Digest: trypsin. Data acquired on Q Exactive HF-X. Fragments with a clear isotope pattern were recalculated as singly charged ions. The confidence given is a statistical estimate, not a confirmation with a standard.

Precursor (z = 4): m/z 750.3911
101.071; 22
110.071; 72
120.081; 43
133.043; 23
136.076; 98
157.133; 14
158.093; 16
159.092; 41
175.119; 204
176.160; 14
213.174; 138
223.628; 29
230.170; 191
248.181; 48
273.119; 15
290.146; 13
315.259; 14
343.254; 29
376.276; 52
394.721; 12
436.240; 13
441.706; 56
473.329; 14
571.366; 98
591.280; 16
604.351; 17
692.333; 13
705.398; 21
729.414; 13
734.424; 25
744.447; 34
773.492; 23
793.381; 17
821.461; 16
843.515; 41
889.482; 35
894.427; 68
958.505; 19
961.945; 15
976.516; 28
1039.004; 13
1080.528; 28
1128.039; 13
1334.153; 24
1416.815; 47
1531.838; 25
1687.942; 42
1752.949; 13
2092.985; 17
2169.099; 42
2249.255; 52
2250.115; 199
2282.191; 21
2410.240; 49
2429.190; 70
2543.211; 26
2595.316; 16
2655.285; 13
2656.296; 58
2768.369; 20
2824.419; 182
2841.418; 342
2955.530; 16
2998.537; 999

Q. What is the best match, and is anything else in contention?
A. [TMT6plex]-ILDYSC[Carbamidomethyl]SQDRDTQK[TMT6plex]IQWIDR
Certainty: 0.99
Also possible: n/a

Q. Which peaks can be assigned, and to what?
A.
  101.071 imm(Q)
  133.043 imm(C(cam))
  136.076 imm(Y)
  158.093 y1-NH3+
  159.092 imm(W)
  175.119 y1+
  230.170 intact tag
  273.119 y2-NH3+
  290.146 y2+
  315.259 a1+
  343.254 b1+
  571.366 b3+
  734.424 b4+
  821.461 b5+
  1416.815 y9+
  1531.838 y10+
  1687.942 y11+
  2169.099 b14+
  2282.191 b15+
  2410.240 b16+
  2543.211 y18+
  2656.296 y19+
  2824.419 b19+
  2998.537 precursor+

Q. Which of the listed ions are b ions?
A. b1, b3, b4, b5, b14, b15, b16 and b19.